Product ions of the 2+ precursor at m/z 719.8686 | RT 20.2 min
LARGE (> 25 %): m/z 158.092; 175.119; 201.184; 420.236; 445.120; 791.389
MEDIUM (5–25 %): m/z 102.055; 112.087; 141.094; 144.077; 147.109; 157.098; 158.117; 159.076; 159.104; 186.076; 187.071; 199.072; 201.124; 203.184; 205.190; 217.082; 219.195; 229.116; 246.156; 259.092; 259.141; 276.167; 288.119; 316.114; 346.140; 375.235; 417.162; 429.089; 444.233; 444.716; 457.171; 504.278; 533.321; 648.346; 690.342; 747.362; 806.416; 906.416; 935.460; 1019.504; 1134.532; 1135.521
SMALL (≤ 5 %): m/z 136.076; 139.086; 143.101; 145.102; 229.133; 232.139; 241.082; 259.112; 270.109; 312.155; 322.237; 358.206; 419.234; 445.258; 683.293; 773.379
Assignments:
y(1)	175.119
y(2)	276.167
y(3)	375.235
y(4)	504.278
y(6)	690.342
y(7)	791.389
y(8)	906.416
y(9)	1019.504
b(1)	420.236
b(2)	533.321
b(3)	648.346
b(5)	806.416
b(6)	935.460
y(1)-NH3	158.092
y(2)-NH3	259.141
y(3)-NH3	358.206
y(7)-H2O	773.379
internal TG	159.076
internal GE	187.071
internal DT-H2O	199.072
internal VT	201.124
internal DT	217.082
internal LD	229.116
internal EE-H2O	241.082
internal EE	259.092
internal TGE-H2O	270.109
internal TGE	288.119
internal GEE	316.114
internal TGEE	417.162
Imm-E	102.055
Imm-R-NH3	112.087
Top candidate: [iTRAQ8plex]-DLDTGEEVTR
Confidence: confident
Modified residues: an iTRAQ 8-plex tag on the N-terminus
Mass error: -1.9 ppm
Cleavages seen: 9 of 9
Protein match: Tubulin tyrosine ligase like 12 (Ttll12, D4A1Q9)
Order not shown by the fragments: none

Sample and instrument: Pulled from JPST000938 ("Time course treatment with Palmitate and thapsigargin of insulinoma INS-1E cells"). Taxonomy: Rattus rattus. Experimental condition: material: INS-1E insulinoma cells; strain: INS-1E. The protease used was trypsin. Fragmentation was carried out by HCD, with LTQ Orbitrap Velos as the instrument.